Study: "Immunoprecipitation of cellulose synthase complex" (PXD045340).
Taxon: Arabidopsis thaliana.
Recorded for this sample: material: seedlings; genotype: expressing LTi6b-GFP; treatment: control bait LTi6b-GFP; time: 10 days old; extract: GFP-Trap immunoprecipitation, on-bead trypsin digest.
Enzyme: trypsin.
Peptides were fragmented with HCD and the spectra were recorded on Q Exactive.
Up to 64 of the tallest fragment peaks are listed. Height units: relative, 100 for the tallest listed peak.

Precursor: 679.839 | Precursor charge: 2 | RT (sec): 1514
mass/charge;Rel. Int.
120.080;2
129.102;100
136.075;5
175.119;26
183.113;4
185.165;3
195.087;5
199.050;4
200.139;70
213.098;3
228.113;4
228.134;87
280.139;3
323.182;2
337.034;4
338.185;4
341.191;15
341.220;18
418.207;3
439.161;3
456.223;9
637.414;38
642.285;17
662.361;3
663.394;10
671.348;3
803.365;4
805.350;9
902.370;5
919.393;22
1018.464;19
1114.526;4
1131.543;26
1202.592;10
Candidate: [Carbamidomethyl]-VALVNYGEDHGK
Confidence in the match: moderate
Other possibilities: none in contention
Precursor neutral mass: 1357.663 Da
Fragment ions: 341.19: y3 | 456.22: y4 | 642.29: y6 | 805.35: y7 | 919.39: y8 | 1131.54: y10 | 1202.59: y11 | 228.13: b2 | 341.22: b3 | 323.18: y3-H2O | 902.37: y8-NH3 | 1114.53: y10-NH3 | 129.10: a1 | 200.14: a2 | 195.09: int HG | 439.16: int GEDH | 136.08: imm(Y)